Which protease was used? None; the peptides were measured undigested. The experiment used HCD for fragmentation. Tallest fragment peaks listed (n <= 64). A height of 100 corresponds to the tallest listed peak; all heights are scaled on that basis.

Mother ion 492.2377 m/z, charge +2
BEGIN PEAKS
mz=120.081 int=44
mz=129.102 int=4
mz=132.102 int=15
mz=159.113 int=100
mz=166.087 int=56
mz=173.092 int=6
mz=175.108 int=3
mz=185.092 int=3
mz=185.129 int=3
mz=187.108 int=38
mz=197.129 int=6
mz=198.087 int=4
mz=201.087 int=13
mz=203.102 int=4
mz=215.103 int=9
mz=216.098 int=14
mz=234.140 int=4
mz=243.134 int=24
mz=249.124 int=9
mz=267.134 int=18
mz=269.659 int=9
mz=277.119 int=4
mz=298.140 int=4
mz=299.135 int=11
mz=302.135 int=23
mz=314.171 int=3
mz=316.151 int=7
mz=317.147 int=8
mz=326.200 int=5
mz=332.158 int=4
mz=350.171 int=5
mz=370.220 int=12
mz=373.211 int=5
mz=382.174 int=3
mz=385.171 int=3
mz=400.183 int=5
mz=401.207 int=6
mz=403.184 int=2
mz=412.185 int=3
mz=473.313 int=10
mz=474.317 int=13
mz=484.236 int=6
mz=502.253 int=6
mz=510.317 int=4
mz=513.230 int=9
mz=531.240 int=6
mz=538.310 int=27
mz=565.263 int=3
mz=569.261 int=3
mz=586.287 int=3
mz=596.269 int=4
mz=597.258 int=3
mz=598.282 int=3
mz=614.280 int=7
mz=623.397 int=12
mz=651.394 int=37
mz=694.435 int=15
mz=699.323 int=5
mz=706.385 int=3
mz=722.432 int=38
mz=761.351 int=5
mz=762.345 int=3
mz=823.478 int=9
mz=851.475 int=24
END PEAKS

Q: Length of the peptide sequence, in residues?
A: The peptide is 9 residues long.

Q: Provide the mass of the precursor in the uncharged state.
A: 982.461 Da, calculated as (m/z − 1.00728) × 2.

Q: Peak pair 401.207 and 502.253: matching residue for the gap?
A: A residue mass of 101.048, that of threonine (T), matches the observed gap of 101.046.

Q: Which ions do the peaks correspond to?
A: {"166.087": "y1", "267.134": "y2", "187.108": "b2", "302.135": "b3", "401.207": "b4", "502.253": "b5", "249.124": "y2-H2O", "350.171": "y3-H2O", "565.263": "y5-H2O", "484.236": "b5-H2O", "598.282": "b6-H2O", "159.113": "a2", "373.211": "a4", "175.108": "int. TT-CO", "185.092": "int. TT-H2O", "198.087": "int. TN-H2O", "203.102": "int. TT", "215.103": "int. VD", "216.098": "int. TN", "298.140": "int. DVT-H2O", "299.135": "int. TNT-H2O", "314.171": "int. VDV", "316.151": "int. DVT", "317.147": "int. TNT", "120.081": "imm(F)"}

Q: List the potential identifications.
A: SVDVTNTTF
How sure: 99%

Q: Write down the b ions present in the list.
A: b2, b3, b4 and b5.

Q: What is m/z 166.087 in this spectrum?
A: The ion y1 accounts for m/z 166.087: the last residue (F), charge 1+.